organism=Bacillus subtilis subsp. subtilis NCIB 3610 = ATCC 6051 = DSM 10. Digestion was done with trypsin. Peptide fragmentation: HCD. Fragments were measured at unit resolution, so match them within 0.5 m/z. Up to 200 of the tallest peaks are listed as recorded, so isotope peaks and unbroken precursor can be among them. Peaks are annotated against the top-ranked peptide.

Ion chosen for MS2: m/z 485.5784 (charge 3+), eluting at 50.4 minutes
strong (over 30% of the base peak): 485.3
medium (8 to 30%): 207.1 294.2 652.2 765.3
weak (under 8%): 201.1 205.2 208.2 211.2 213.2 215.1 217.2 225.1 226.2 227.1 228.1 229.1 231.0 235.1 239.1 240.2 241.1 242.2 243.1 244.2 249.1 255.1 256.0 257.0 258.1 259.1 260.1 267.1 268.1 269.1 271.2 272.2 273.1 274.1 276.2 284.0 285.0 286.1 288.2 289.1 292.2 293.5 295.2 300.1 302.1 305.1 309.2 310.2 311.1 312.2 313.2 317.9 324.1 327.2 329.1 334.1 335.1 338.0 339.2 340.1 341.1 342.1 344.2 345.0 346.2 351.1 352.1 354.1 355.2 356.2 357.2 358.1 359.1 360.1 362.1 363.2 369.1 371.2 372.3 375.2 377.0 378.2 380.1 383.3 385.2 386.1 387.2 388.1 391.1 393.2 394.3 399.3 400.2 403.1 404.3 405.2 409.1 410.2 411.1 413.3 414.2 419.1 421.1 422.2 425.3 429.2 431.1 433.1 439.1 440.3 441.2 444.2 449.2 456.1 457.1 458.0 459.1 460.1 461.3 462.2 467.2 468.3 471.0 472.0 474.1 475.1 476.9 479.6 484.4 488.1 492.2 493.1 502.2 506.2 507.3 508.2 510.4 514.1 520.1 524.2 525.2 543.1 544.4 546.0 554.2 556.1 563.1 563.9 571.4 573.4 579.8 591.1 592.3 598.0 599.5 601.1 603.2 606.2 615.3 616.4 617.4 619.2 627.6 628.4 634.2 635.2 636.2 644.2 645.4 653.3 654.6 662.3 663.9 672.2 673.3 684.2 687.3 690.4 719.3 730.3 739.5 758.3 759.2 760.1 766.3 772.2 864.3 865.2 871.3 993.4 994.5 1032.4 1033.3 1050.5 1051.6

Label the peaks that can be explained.
y2+ +FK (294.2) | y3+ +D (409.1) | y4+ +D (524.2) | y5+ +Q (652.2) | y6+ +L (765.3) | y6++ (383.3) | y7+ +V (864.3) | y9+ +GE (1050.5) | b3+ +AVS (258.1) | b4+ +F (405.2) | b5+ +G (462.2) | b6+ +E (591.1) | b7+ +V (690.4) | y2-H2O+ (276.2) | y4-H2O+ (506.2) | b3-H2O+ (240.2) | parent-H2O+++ (479.6) | y3+ 13C (410.2) | y4+ 13C (525.2) | b6+ 13C (592.3) | y5+ 13C (653.3) | y6+ 13C (766.3) | y7+ 13C (865.2) | y9+ 13C (1051.6)

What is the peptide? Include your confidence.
{"AVSFGEVLQDDFK": "very strong"}

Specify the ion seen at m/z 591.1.
The signal at m/z 591.1 is annotated b6+: the first 6 residues (AVSFGE), charge 1+.

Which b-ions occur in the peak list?
b3, b4, b5, b6 and b7.

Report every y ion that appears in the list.
y2, y3, y4, y5, y6, y7 and y9.